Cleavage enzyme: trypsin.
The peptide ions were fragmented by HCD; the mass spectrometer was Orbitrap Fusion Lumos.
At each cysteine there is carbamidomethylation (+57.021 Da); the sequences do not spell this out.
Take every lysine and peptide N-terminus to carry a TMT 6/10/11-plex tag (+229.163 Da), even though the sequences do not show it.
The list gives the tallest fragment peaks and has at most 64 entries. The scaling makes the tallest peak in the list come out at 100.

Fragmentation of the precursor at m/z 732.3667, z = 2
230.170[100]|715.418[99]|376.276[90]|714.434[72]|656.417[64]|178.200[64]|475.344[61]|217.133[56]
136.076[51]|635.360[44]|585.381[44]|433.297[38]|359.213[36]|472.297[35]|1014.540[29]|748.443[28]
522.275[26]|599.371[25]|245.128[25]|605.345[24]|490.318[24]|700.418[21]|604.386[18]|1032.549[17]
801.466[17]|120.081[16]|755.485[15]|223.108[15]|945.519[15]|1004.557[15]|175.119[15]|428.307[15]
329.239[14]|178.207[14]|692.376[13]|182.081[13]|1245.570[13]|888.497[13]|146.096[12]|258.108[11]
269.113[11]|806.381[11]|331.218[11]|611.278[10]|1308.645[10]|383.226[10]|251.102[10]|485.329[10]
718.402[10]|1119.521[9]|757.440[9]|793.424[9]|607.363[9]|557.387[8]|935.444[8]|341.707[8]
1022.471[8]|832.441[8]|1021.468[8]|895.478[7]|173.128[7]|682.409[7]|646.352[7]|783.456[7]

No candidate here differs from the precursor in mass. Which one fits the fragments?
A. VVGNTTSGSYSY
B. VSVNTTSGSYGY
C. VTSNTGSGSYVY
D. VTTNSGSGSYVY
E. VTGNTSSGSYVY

Option A. Matching b and y ions: 11 for A, 2 for B, 2 for C, 2 for D and 2 for E.

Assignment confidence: very strong
Ions assigned:
imm(Y): 136.08
y1: 182.08
cleaved tag: 230.17
y2-H2O: 251.10
y2: 269.11
b1: 329.24
b2: 428.31
b3: 485.33
b4: 599.37
b5-H2O: 682.41
b5: 700.42
b6-H2O: 783.46
b6: 801.47
b7: 888.50
b8: 945.52
a9: 1004.56
b9-H2O: 1014.54
b9: 1032.55